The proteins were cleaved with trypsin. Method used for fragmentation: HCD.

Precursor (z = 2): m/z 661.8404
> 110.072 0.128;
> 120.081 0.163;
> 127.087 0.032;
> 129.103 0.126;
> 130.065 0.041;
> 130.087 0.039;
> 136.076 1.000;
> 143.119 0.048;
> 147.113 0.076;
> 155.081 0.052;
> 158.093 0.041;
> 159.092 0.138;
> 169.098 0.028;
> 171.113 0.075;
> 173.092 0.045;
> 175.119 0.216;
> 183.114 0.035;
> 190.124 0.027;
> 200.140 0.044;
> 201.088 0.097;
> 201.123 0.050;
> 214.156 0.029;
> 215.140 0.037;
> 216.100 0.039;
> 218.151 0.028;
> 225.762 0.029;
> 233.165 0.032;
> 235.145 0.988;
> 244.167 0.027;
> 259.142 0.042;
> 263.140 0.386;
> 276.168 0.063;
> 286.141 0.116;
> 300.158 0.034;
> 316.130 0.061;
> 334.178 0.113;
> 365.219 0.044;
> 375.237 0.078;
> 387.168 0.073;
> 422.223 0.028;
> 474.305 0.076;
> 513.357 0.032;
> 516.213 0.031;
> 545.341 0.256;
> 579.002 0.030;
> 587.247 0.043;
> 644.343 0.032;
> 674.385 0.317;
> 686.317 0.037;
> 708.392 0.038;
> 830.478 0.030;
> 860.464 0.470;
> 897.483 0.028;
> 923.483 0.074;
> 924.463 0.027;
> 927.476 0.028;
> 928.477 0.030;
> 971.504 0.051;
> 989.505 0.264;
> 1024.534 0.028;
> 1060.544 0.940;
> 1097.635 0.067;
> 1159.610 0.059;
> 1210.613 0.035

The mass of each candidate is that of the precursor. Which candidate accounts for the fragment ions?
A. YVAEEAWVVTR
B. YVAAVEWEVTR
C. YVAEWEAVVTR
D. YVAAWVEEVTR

(C)
b and y ions that find a matching peak: 10 for A, 8 for B, 12 for C and 8 for D.

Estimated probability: 99%
Fragment ions: 136.076 Y immonium | 143.119 internal VA-CO | 158.093 y1-NH3 | 159.092 W immonium | 171.113 internal VA | 173.092 internal AE-CO | 175.119 y1 | 183.114 internal VT-H2O | 201.088 internal AE | 201.123 internal VT | 235.145 a2 | 259.142 y2-NH3 | 263.140 b2 | 276.168 y2 | 300.158 internal VAE | 316.130 internal EW | 334.178 b3 | 375.237 y3 | 387.168 internal AEW | 422.223 y7-NH3^2 | 474.305 y4 | 516.213 internal AEWE | 545.341 y5 | 674.385 y6 | 860.464 y7 | 971.504 y8-H2O | 989.505 y8 | 1060.544 y9 | 1159.610 y10